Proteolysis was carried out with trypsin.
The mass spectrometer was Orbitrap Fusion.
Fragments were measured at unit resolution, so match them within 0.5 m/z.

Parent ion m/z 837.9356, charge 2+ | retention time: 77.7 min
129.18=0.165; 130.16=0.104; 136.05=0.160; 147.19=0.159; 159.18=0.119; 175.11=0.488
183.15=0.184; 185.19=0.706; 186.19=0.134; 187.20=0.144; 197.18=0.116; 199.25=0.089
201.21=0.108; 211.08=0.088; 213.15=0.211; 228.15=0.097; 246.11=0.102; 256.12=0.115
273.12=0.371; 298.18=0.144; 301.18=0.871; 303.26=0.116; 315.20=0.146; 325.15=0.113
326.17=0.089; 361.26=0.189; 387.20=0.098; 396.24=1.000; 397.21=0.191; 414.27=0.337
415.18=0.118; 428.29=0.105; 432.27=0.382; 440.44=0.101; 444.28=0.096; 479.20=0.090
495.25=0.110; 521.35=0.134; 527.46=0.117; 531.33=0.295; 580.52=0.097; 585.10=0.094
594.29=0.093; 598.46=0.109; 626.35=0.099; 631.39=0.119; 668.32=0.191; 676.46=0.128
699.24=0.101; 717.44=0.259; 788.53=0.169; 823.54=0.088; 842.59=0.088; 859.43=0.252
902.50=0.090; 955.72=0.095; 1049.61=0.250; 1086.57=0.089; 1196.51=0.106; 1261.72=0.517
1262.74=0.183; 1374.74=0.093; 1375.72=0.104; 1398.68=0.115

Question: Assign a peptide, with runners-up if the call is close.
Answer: HYLPDGPGAVFAFGVK
Reliability: firm
Other contenders: nothing close

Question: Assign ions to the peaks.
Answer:
129.18 → y(1)-H2O
136.05 → immonium Y
147.19 → y(1)
228.15 → y(2)-H2O
246.11 → y(2)
273.12 → a(2)
301.18 → b(2)
303.26 → y(3)
396.24 → b(3)-H2O
397.21 → b(3)-H2O+i
414.27 → b(3)
415.18 → b(3)+i
432.27 → y(4)-H2O
521.35 → y(5)
626.35 → b(5)
631.39 → y(13)^2
668.32 → y(6)
1049.61 → y(11)
1261.72 → y(13)
1262.74 → y(13)+i
1374.74 → y(14)

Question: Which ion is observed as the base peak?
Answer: The ion b(3)-H2O accounts for m/z 396.24: the first 3 residues (HYL), charge 1+ after loss of water.

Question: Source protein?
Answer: O-acetylhomoserine/O-acetylserine sulfhydrylase (MSMEI_0232, I7FCS7), residues 333 to 348.

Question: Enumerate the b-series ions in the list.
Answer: b2, b3 and b5.